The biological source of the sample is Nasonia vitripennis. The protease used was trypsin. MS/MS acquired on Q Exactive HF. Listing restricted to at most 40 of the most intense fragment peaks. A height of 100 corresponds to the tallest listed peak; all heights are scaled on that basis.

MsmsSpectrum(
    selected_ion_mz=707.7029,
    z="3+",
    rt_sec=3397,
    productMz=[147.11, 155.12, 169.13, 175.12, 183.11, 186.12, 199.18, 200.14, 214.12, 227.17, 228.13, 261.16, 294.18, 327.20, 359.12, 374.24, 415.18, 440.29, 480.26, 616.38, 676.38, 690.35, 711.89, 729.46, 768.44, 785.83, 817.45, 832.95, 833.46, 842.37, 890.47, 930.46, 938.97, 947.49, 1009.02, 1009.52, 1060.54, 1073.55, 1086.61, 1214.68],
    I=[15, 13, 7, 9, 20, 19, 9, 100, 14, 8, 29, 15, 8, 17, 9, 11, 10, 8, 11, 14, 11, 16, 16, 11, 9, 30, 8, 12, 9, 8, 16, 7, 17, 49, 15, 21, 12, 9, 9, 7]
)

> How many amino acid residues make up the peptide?
A total of 18 residues.

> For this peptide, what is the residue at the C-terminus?
That is lysine (K).

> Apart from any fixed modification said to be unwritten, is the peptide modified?
No modifications to list.

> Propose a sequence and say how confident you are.
NLNDEIAHQDELINKLNK (99%)

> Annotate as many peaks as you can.
y1 147.11
y2 261.16
y3 374.24
y5 616.38
y6 729.46
y9 1086.61
y10 1214.68
y11^2 676.38
y12^2 711.89
y13^2 768.44
y14^2 832.95
y15^2 890.47
y16^2 947.49
b2 228.13
y16-17^2 938.97
a2 200.14
internal LI-28 199.18
internal LI 227.17
internal NDE 359.12

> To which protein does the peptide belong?
Myosin heavy chain, muscle (A0A7M7PYU5), residues 1036 to 1053; it is shared, with other genes numbering 29.